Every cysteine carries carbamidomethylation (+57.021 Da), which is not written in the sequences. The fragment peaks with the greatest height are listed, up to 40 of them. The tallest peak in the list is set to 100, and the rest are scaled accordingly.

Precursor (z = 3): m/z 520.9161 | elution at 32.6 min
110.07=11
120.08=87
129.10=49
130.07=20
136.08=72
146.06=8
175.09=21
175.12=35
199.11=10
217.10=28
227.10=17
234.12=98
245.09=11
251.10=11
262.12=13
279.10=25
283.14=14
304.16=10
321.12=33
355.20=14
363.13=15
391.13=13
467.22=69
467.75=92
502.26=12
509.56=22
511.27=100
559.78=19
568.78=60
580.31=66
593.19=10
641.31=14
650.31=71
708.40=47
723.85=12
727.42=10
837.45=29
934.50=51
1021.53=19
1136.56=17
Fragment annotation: y_8²⁺ 511.27 | a_2 234.12 | y_7²⁺ 467.75 | immonium F 120.08 | immonium Y 136.08 | y_10²⁺ 650.31 | y_3 467.22 | y_4 580.31 | y_9²⁺ 568.78 | y_7 934.50 | y_5 708.40 | y_1 175.12 | y_6 837.45 | int(YD) 279.10 | y_8 1021.53 | y_9-H2O²⁺ 559.78 | int(PE) 227.10 | y_9 1136.56 | int(PEK) 355.20 | y_10-H2O²⁺ 641.31 | b_2 262.12 | y_8-H2O²⁺ 502.26 | y_11²⁺ 723.85 | b_2-NH3 245.09 | int(YD-CO) 251.10 | y_2 304.16 | int(PE-CO) 199.11
Candidate peptides:
1. NFYDSPEKIYER, 99%
PTMs: none
Molecular formula: C71H101N17O23
Calculated monoisotopic mass: 1559.7256 Da
Error: +0.5 ppm
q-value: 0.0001
Protein: NADH dehydrogenase [ubiquinone] 1 beta subcomplex subunit 5, mitochondrial (NDUFB5, O43674)
Measured neutral mass: 1559.726 Da
Order not fixed by the main ion series: none

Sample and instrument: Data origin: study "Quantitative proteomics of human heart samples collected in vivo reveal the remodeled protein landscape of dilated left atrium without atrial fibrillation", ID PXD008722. The sample was taken from Homo sapiens. Digest: trypsin. Fragmentation: HCD; instrument: Q Exactive.